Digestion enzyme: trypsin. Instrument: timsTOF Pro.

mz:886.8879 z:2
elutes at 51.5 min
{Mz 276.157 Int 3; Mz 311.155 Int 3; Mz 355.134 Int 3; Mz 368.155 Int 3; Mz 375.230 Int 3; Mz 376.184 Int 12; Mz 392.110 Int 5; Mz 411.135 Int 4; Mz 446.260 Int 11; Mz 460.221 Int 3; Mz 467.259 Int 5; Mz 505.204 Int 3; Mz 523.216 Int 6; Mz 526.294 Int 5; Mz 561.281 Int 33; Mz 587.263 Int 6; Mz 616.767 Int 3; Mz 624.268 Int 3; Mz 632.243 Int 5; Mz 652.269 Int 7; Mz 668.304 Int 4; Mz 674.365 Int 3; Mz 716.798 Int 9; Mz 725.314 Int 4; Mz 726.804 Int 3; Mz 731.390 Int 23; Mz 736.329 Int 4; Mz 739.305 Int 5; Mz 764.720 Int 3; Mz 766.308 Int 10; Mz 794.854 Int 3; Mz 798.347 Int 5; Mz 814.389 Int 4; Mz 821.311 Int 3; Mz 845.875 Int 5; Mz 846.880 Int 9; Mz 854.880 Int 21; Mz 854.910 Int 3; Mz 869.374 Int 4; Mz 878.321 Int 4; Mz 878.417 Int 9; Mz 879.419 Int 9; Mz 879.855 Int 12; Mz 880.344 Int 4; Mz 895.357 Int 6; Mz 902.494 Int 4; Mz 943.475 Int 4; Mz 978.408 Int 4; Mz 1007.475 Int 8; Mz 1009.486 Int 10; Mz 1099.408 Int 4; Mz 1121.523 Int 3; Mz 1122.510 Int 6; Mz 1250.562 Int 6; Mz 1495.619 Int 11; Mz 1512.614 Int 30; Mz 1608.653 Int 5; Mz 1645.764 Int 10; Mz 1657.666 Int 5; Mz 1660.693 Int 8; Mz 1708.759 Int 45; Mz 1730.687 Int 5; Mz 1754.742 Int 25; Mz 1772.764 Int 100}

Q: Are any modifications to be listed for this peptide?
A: Yes. To report: oxidation on M4 and oxidation on M8.

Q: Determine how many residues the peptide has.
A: The peptide has 15 residues.

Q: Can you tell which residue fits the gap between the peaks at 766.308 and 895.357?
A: The difference is 129.049, which corresponds to glutamate (E), residue mass 129.043.

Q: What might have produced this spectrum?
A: LFDM[Oxidation]ENEM[Oxidation]GIDAVEK, 99%

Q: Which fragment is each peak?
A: y2 (276.16), y3 (375.23), b3 (376.18), DM[Oxidation]E internal (392.11), y4 (446.26), b4-H2O (505.20), b4 (523.22), y5 (561.28), y11-H2O++ (616.77), a5 (624.27), b5 (652.27), y6 (674.37), y7 (731.39), b6 (766.31), b7-NH3 (878.32), y8 (878.42), y8 13C (879.42), b7 (895.36), y9-CH4SO (943.48), y9 (1007.48), b9 (1099.41), y10 (1121.52), y11 (1250.56), y13-NH3 (1495.62), y13 (1512.61), b14-H2O (1608.65), p (1772.76)

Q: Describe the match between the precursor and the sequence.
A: Calculated m/z: 886.8895; error: -1.8 ppm.

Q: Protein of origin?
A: Complement C4B (Chido/Rodgers blood group) (c4b, A0A8D0CMF4, Sander lucioperca), residues 900 to 914.

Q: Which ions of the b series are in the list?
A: b3, b4, b5, b6, b7 and b9.

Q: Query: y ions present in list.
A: y2, y3, y4, y5, y6, y7, y8, y9, y10, y11 and y13.